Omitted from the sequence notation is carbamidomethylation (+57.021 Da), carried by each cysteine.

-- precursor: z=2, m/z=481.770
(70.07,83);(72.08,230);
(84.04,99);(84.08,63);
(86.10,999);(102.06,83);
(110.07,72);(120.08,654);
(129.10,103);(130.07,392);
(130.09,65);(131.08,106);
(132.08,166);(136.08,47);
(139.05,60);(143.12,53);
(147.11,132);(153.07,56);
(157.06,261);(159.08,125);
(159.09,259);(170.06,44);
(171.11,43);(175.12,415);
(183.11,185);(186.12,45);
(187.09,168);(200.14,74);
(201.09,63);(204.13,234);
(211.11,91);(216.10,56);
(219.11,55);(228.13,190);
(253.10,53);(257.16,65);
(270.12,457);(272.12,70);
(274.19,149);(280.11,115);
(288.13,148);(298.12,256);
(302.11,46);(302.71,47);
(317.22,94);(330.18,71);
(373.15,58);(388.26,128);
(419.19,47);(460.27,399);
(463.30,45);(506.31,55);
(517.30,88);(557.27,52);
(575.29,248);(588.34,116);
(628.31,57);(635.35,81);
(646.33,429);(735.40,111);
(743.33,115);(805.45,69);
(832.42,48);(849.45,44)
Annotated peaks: 147.11 [y1], 204.13 [y2], 317.22 [y3], 388.26 [y4], 517.30 [y5], 588.34 [y6], 735.40 [y7], 849.45 [y8], 228.13 [b2], 129.10 [y1-H2O], 130.09 [y1-NH3], 186.12 [y2-H2O], 832.42 [y8-NH3], 211.11 [b2-NH3], 557.27 [b5-H2O], 628.31 [b6-H2O], 200.14 [a2], 143.12 [LG-CO internal], 171.11 [LG internal], 201.09 [AE internal], 219.11 [FA internal], 272.12 [AEA internal], 84.04 [imm E-H2O], 84.08 [imm K-NH3], 86.10 [imm L/I], 102.06 [imm E], 120.08 [imm F]
Potential peptides:
* LNFAEALGK	0.99
Mods: none | Elemental formula: C44H71N11O13 | Monoisotopic mass: 961.5233 Da | Explained intensity: 40% | Precursor neutral mass: 961.525 Da | Residues the ladder does not order: none

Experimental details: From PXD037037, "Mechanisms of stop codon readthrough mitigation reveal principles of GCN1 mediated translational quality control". Organisms in this study: Caenorhabditis elegans and Homo sapiens. enzyme=trypsin. How were the spectra acquired? On Q Exactive HF, using HCD.